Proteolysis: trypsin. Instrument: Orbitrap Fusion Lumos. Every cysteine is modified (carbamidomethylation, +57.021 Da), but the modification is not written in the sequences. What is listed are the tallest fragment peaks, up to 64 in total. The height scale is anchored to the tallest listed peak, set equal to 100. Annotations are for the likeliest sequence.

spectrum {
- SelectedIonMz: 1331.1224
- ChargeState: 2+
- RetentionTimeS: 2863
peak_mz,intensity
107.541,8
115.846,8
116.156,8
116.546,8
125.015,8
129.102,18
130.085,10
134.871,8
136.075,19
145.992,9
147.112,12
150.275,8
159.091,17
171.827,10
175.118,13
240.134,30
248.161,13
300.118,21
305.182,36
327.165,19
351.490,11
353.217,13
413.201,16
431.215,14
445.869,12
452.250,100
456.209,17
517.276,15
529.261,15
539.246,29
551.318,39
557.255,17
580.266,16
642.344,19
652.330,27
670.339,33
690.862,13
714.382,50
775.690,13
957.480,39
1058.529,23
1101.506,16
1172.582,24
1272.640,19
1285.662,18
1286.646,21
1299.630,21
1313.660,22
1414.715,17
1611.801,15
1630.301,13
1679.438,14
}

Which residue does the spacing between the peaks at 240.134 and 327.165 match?
For a gap of 87.031, the match is serine (S), with residue mass 87.032.

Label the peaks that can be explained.
ion	m/z
y1	147.11
y2	248.16
y3	305.18
y4	452.25
y5	551.32
y6	714.38
y8	957.48
y9	1058.53
y10	1172.58
y11	1285.66
b2	240.13
b3	327.17
b4	456.21
b5	557.26
b6	670.34
b10	1101.51
y1-H2O	129.10
y1-NH3	130.09
b5-H2O	539.25
b6-H2O	652.33
a5	529.26
a6	642.34
int. SETI	431.22
imm(Y)	136.08
imm(W)	159.09

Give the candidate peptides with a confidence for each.
[Gln->pyro-Glu]-QKSETISTQDM[Oxidation]QLNTGWYVFGTK (high)